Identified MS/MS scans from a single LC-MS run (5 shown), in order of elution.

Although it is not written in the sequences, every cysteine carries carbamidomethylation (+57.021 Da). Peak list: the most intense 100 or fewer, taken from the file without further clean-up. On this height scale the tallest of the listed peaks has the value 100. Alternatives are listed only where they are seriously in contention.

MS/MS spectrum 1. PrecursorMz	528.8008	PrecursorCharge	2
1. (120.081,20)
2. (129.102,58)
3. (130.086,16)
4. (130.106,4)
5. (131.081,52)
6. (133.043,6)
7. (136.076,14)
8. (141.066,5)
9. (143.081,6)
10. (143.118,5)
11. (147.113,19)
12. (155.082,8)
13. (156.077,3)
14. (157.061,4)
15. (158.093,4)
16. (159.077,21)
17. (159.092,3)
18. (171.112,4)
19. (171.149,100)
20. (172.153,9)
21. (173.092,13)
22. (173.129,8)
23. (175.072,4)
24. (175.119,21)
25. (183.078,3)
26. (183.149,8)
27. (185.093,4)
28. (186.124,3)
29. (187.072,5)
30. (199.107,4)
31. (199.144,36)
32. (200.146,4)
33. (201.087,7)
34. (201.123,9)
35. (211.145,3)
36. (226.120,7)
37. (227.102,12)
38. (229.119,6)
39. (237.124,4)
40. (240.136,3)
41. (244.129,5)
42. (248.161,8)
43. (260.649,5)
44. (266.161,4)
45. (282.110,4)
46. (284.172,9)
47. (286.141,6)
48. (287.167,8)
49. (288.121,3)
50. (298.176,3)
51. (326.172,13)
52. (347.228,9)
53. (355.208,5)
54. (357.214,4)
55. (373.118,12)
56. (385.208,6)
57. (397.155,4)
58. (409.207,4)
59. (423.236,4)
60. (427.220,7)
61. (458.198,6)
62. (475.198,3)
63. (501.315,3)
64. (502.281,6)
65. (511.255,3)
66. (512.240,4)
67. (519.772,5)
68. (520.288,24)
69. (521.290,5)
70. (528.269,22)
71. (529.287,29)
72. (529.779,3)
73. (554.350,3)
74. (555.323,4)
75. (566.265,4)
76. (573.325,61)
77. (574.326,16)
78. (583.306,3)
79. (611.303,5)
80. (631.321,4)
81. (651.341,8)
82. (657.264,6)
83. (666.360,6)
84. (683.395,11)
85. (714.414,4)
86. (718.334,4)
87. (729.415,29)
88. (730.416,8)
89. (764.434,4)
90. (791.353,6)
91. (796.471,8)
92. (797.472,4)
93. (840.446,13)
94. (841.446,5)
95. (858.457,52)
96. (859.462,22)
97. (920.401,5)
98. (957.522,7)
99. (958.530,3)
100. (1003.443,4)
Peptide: VVEGVPEVTK
Probability correct: 0.99
Calculated mass: 1055.5863 Da | Error: +0.7 ppm | Backbone bonds with an ion: 8 of 9 | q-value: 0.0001 | Protein match: Periostin (postnb, A0A8C4I9T9)
Labelled peaks:
| m/z | ion |
|---|---|
| 147.113 | y1 |
| 248.161 | y2 |
| 347.228 | y3 |
| 573.325 | y5 |
| 287.167 | y5(2+) |
| 729.415 | y7 |
| 858.457 | y8 |
| 957.522 | y9 |
| 199.144 | b2 |
| 385.208 | b4 |
| 129.102 | y1-18 |
| 130.086 | y1-17 |
| 840.446 | y8-18 |
| 171.149 | a2 |
| 357.214 | a4 |
| 520.288 | p-17(2+) |
| 159.077 | internal EG-28 |
| 173.129 | internal VT-28 |
| 187.072 | internal EG |
| 199.107 | internal PE-28 |
| 201.123 | internal VT |
| 227.102 | internal PE |
| 229.119 | internal VE |
| 286.141 | internal VEG |
| 326.172 | internal VPE |
| 427.220 | internal PEVT |
| 130.106 | y1-18 isotope |
| 172.153 | a2 isotope |
| 200.146 | b2 isotope |
| 574.326 | y5 isotope |
| 730.416 | y7 isotope |
| 841.446 | y8-18 isotope |
| 859.462 | y8 isotope |
| 958.530 | y9 isotope |

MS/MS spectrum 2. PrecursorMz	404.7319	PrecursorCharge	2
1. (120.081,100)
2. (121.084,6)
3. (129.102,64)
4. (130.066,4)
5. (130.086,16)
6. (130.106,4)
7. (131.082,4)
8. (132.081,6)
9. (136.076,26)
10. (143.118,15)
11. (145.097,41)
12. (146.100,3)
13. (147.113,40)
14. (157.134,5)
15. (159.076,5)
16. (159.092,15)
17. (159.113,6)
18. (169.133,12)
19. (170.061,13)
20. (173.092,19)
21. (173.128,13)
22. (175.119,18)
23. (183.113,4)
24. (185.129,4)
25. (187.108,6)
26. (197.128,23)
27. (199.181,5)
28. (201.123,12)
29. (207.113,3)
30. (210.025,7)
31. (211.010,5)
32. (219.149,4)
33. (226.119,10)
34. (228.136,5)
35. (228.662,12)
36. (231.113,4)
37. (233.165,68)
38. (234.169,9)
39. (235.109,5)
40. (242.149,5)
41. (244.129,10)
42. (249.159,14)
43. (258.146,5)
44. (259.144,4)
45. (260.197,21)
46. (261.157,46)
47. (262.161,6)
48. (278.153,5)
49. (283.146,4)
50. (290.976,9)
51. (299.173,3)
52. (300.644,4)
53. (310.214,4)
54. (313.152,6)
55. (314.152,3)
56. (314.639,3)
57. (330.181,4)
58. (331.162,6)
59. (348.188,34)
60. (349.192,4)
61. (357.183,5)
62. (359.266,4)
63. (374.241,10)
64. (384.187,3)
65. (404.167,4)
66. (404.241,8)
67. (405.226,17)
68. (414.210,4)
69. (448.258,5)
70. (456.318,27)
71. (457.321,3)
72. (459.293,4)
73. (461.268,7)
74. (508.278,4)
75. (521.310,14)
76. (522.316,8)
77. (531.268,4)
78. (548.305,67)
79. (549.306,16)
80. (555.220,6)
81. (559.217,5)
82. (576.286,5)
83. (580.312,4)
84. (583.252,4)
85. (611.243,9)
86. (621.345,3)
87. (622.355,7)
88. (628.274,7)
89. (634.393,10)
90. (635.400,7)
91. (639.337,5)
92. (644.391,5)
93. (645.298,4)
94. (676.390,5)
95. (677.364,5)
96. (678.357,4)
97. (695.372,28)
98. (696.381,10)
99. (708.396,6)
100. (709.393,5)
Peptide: LFSISNK
Probability correct: 0.85
Next best: IFSSNLK - 0.05
Calculated mass: 807.4491 Da | Error: +0.2 ppm | Backbone bonds with an ion: 6 of 6 | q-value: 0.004 | Protein match: Vitellogenin domain-containing protein (pum2, A0A8C4GTF6)
Labelled peaks (top candidate):
| m/z | ion |
|---|---|
| 147.113 | y1 |
| 695.372 | y6 |
| 261.157 | b2 |
| 348.188 | b3 |
| 461.268 | b4 |
| 548.305 | b5 |
| 129.102 | y1-18 |
| 130.086 | y1-17 |
| 244.129 | y2-17 |
| 331.162 | y3-17 |
| 531.268 | y5-17 |
| 677.364 | y6-18 |
| 678.357 | y6-17 |
| 330.181 | b3-18 |
| 233.165 | a2 |
| 120.081 | imm F |
| 121.084 | imm F isotope |
| 130.106 | y1-18 isotope |
| 234.169 | a2 isotope |
| 262.161 | b2 isotope |
| 349.192 | b3 isotope |
| 549.306 | b5 isotope |
| 696.381 | y6 isotope |

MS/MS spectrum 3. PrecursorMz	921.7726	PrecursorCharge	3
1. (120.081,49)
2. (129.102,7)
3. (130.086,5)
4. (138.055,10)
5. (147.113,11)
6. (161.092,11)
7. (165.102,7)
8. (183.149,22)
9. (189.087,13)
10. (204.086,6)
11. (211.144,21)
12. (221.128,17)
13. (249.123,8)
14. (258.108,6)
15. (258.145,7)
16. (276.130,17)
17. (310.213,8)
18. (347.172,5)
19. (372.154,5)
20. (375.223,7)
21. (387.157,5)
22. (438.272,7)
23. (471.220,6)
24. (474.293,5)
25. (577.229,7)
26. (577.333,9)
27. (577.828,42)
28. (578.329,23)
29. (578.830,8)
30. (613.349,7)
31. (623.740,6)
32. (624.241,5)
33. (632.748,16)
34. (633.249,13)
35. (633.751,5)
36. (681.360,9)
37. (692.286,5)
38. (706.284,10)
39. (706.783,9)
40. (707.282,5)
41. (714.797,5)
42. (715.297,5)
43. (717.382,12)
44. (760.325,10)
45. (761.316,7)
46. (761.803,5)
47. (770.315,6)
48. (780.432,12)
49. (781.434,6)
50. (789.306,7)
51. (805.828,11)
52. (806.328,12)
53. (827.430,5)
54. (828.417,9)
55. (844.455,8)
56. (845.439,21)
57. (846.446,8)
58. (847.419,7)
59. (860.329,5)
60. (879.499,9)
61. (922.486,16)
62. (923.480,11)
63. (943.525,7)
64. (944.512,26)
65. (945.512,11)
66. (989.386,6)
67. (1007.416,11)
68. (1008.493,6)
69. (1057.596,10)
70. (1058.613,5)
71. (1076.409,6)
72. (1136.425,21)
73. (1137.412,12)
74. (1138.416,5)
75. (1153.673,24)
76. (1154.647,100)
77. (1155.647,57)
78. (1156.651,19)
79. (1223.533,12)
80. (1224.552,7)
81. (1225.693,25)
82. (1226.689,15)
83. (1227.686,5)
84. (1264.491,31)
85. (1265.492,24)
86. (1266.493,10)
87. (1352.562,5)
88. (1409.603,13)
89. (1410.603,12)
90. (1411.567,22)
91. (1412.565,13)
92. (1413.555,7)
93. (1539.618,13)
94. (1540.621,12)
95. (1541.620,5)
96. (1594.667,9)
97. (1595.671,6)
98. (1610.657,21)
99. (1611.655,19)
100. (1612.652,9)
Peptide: TSSEAFHSCEQFQAPLVQNEVVQK
Probability correct: 0.90
Calculated mass: 2762.2970 Da | Error: -0.4 ppm | Backbone bonds with an ion: 10 of 23 | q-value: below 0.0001 | Protein match: Alpha-2-macroglobulin (LOC127362165, A0A8P4G730)
Labelled peaks:
| m/z | ion |
|---|---|
| 147.113 | y1 |
| 844.455 | y7 |
| 943.525 | y8 |
| 1153.673 | y10 |
| 577.333 | y10(2+) |
| 189.087 | b2 |
| 760.325 | b7 |
| 1136.425 | b10 |
| 1264.491 | b11 |
| 632.748 | b11(2+) |
| 1411.567 | b12 |
| 706.284 | b12(2+) |
| 1539.618 | b13 |
| 770.315 | b13(2+) |
| 1610.657 | b14 |
| 805.828 | b14(2+) |
| 129.102 | y1-18 |
| 130.086 | y1-17 |
| 258.145 | y2-17 |
| 827.430 | y7-17 |
| 258.108 | b3-18 |
| 387.157 | b4-18 |
| 989.386 | b9-18 |
| 623.740 | b11-18(2+) |
| 761.316 | b13-18(2+) |
| 761.803 | b13-17(2+) |
| 161.092 | a2 |
| 310.213 | internal PLV |
| 347.172 | internal FQA |
| 372.154 | internal QNE |
| 438.272 | internal PLVQ |
| 471.220 | internal VQNE |
| 681.360 | internal PLVQNE |
| 120.081 | imm F |
| 624.241 | b11-18(2+) isotope |
| 633.249 | b11(2+) isotope |
| 633.751 | b11(2+) 2nd isotope |
| 706.783 | b12(2+) isotope |
| 707.282 | b12(2+) 2nd isotope |
| 806.328 | b14(2+) isotope |
| 1265.492 | b11 isotope |
| 1266.493 | b11 2nd isotope |
| 1412.565 | b12 isotope |
| 1540.621 | b13 isotope |
| 1541.620 | b13 2nd isotope |
| 1611.655 | b14 isotope |
| 1612.652 | b14 2nd isotope |

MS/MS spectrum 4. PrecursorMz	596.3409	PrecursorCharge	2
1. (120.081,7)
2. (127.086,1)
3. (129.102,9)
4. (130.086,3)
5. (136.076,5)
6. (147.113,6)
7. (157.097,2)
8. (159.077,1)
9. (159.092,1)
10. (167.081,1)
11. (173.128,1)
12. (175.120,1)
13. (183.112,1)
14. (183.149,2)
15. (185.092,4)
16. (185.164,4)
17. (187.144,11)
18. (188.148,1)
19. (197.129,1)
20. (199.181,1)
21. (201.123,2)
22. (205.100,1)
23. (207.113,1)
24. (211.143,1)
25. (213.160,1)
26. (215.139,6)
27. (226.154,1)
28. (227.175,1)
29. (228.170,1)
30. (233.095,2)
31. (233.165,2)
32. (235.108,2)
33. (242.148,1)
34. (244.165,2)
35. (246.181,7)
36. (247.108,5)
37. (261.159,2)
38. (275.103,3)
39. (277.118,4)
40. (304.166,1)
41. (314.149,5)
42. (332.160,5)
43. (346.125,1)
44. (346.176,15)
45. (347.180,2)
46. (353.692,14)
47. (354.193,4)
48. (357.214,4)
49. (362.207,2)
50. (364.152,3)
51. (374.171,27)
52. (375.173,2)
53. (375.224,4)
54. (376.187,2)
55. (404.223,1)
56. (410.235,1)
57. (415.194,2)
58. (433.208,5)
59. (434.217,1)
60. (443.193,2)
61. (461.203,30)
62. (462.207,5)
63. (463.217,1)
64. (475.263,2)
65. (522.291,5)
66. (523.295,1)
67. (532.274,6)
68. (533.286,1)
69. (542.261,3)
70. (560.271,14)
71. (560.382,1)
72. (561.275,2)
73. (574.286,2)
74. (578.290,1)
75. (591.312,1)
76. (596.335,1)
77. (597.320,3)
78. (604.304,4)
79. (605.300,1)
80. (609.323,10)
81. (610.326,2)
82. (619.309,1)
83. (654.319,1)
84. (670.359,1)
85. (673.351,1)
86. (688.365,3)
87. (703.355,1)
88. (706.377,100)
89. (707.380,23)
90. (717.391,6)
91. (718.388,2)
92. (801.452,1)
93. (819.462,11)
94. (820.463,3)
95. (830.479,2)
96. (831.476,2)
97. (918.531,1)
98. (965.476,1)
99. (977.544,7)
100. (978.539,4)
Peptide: TIFLLEAGTAR
Probability correct: 0.90
Calculated mass: 1190.6659 Da | Error: +1.1 ppm | Backbone bonds with an ion: 7 of 10 | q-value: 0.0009 | Protein match: Vitellogenin domain-containing protein (pum2, A0A8C4GTF6)
Labelled peaks:
| m/z | ion |
|---|---|
| 175.120 | y1 |
| 404.223 | y4 |
| 475.263 | y5 |
| 604.304 | y6 |
| 717.391 | y7 |
| 830.479 | y8 |
| 977.544 | y9 |
| 215.139 | b2 |
| 362.207 | b3 |
| 197.129 | b2-18 |
| 187.144 | a2 |
| 120.081 | imm F |
| 188.148 | a2 isotope |
| 718.388 | y7 isotope |
| 831.476 | y8 isotope |
| 978.539 | y9 isotope |

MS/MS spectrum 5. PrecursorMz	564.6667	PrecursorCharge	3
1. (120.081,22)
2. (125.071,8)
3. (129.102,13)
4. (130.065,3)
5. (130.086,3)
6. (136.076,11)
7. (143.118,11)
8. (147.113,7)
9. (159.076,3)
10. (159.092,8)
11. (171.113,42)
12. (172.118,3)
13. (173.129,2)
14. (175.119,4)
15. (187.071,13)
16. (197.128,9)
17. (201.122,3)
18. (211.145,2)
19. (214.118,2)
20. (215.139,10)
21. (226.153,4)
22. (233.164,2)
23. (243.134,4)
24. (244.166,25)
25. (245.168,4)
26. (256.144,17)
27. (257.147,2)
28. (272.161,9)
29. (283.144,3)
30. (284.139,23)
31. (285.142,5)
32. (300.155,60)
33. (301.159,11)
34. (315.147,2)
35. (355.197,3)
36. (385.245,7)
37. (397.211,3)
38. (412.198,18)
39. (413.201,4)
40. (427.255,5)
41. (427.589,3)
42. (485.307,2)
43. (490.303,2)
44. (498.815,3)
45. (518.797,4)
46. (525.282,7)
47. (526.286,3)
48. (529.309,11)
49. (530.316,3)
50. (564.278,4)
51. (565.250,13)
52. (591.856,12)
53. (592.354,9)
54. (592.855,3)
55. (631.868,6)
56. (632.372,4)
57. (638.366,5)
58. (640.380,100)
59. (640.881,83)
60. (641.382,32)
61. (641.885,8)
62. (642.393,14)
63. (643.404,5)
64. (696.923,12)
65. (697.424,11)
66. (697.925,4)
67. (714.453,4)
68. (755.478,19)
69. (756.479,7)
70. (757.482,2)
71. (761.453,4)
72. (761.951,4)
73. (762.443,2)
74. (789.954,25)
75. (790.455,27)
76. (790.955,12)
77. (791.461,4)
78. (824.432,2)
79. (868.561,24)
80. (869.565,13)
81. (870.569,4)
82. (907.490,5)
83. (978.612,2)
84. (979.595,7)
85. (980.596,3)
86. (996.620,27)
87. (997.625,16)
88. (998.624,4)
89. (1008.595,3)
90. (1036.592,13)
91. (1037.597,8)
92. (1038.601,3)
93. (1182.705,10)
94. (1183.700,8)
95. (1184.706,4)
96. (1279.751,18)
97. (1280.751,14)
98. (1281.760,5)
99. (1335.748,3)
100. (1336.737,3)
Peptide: LGEIPWQLLIREPK
Probability correct: 0.99
Calculated mass: 1690.9770 Da | Error: +0.7 ppm | Backbone bonds with an ion: 11 of 13 | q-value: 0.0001
Labelled peaks:
| m/z | ion |
|---|---|
| 147.113 | y1 |
| 244.166 | y2 |
| 529.309 | y4 |
| 755.478 | y6 |
| 868.561 | y7 |
| 996.620 | y8 |
| 498.815 | y8(2+) |
| 1182.705 | y9 |
| 591.856 | y9(2+) |
| 1279.751 | y10 |
| 640.380 | y10(2+) |
| 696.923 | y11(2+) |
| 789.954 | y13(2+) |
| 171.113 | b2 |
| 300.155 | b3 |
| 824.432 | b7 |
| 129.102 | y1-18 |
| 130.086 | y1-17 |
| 226.153 | y2-18 |
| 355.197 | y3-18 |
| 978.612 | y8-18 |
| 979.595 | y8-17 |
| 490.303 | y8-17(2+) |
| 631.868 | y10-17(2+) |
| 143.118 | a2 |
| 272.161 | a3 |
| 159.076 | internal GE-28 |
| 187.071 | internal GE |
| 211.145 | internal IP |
| 215.139 | internal EI-28 |
| 243.134 | internal EI |
| 256.144 | internal PW-28 |
| 284.139 | internal PW |
| 315.147 | internal WQ |
| 397.211 | internal GEIP |
| 412.198 | internal PWQ |
| 525.282 | internal IPWQ |
| 638.366 | internal PWQLL |
| 159.092 | imm W |
| 172.118 | b2 isotope |
| 245.168 | y2 isotope |
| 257.147 | internal PW-28 isotope |
| 285.142 | internal PW isotope |
| 301.159 | b3 isotope |
| 413.201 | internal PWQ isotope |
| 526.286 | internal IPWQ isotope |
| 530.316 | y4 isotope |
| 592.354 | y9(2+) isotope |
| 592.855 | y9(2+) 2nd isotope |
| 632.372 | y10-17(2+) isotope |
| 640.881 | y10(2+) isotope |
| 641.382 | y10(2+) 2nd isotope |
| 641.885 | y10(2+) 3rd isotope |
| 697.424 | y11(2+) isotope |
| 697.925 | y11(2+) 2nd isotope |
| 756.479 | y6 isotope |
| 757.482 | y6 2nd isotope |
| 790.455 | y13(2+) isotope |
| 790.955 | y13(2+) 2nd isotope |
| 791.461 | y13(2+) 3rd isotope |
| 869.565 | y7 isotope |
| 870.569 | y7 2nd isotope |
| 980.596 | y8-17 isotope |
| 997.625 | y8 isotope |
| 998.624 | y8 2nd isotope |
| 1183.700 | y9 isotope |
| 1184.706 | y9 2nd isotope |
| 1280.751 | y10 isotope |
| 1281.760 | y10 2nd isotope |

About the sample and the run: The sample under study is from Dicentrarchus labrax. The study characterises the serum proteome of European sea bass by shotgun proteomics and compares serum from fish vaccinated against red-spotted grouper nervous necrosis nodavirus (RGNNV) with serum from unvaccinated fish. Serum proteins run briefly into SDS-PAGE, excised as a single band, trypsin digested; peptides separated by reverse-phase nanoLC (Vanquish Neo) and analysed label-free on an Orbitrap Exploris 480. Sample details: material: blood serum. Digested with trypsin. Source instrument: Orbitrap Exploris 480.